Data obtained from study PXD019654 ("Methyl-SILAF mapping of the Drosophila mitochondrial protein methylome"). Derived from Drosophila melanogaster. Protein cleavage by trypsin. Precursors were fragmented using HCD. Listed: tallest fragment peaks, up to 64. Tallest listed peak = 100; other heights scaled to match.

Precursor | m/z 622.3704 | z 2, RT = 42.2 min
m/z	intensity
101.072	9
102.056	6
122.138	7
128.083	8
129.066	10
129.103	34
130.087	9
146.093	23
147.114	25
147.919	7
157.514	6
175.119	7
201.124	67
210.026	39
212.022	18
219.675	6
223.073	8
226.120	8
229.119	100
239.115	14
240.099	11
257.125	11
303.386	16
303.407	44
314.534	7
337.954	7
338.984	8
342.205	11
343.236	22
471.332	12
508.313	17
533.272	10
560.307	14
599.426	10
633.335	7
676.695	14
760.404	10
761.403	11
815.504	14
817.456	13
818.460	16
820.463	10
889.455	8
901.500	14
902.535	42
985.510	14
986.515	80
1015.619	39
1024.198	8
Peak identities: immonium E = 102.06 | y1-H2O = 129.10 | y1-NH3 = 130.09 | y1 = 147.11 | a2 = 201.12 | b2 = 229.12 | b3 = 342.21 | y3 = 343.24 | y4 = 471.33 | y9^2 = 508.31 | y5 = 599.43 | y7 = 815.50 | b8 = 901.50 | y8 = 902.54 | y9 = 1015.62
Peptide: VEISSEKKPVK
Confidence: near certain
Formula: C55H98N14O18; Error: +6.3 ppm; Intensity explained: 46%; Cleavages seen: 7 of 10; Stretches of unproven order: V1-E2, S5-E6, P9-V10